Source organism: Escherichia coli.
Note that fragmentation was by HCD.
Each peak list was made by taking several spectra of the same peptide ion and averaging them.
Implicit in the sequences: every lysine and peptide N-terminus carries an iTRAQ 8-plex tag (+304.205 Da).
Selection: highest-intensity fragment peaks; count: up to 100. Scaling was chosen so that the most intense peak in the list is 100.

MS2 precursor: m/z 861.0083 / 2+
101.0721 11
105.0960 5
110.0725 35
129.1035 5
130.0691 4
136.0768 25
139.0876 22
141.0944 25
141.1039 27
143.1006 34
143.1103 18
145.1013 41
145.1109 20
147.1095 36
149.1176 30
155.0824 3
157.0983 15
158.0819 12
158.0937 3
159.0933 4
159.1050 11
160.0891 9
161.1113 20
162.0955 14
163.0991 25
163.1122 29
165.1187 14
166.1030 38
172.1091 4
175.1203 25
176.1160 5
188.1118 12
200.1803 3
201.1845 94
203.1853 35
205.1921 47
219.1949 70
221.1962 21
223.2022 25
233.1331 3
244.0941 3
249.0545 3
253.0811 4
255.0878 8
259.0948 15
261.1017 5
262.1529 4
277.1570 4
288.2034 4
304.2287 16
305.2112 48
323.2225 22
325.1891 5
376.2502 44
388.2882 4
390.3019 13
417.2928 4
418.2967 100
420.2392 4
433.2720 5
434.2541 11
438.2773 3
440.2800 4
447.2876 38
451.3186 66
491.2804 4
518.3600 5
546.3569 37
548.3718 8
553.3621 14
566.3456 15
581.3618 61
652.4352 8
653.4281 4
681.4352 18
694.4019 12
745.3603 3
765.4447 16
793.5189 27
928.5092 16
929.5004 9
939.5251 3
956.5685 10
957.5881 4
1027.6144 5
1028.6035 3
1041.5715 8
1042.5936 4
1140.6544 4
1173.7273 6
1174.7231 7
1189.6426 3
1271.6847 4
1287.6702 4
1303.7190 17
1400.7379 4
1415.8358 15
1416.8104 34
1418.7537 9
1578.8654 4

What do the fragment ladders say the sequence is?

The precursor ion (m/z 861.0083, charge 2+) has a neutral mass of 1720.002 Da.

y ions: C-terminus first, starting mass water plus a proton (19.018):
y1 451.3186: +432.3008 = K(+304.21)
y2 566.3456: +115.0270 = D
y3 694.4019: +128.0563 = Q
y4 765.4447: +71.0428 = A
y5 928.5092: +163.0645 = Y
y7 1140.6544: +212.1452 = a gap consistent with L/I + V
y8 1303.7190: +163.0646 = Y
What remains between the final y ion and the whole peptide (MH+)? 417.29 = L/I with the terminal +304.21

b series, read from the N-terminus, starting from a proton (1.007):
b1 418.2967: +417.2894 = L/I with the terminal +304.21
b2 581.3618: +163.0651 = Y
b4 793.5189: +212.1571 = a gap consistent with L/I + V
b5 956.5685: +163.0496 = Y
b6 1027.6144: +71.0459 = A
From the last b ion to the whole peptide (MH+, less water): 675.38 = an unresolved gap

The steps fix LY[212.1571]YAQDK, where a mass stands for residues that they leave open. L stands for leucine or isoleucine, which have the same mass.

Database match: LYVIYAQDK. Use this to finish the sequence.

VI accounts for the 212.1571 gap (calc. 212.152).
Calculated mass 1720.002 Da; observed 1720.002 Da.

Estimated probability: 0.99
Explained peaks: 451.32 = y_1; 566.35 = y_2; 694.40 = y_3; 765.44 = y_4; 928.51 = y_5; 1041.57 = y_6; 1140.65 = y_7; 1303.72 = y_8; 418.30 = b_1; 581.36 = b_2; 793.52 = b_4; 956.57 = b_5; 1027.61 = b_6; 390.30 = a_1; 553.36 = a_2; 652.44 = a_3; 101.07 = Q immonium; 136.08 = Y immonium; 305.21 = whole tag; 653.43 = a_3 iso1; 929.50 = y_5 iso1; 957.59 = b_5 iso1; 1028.60 = b_6 iso1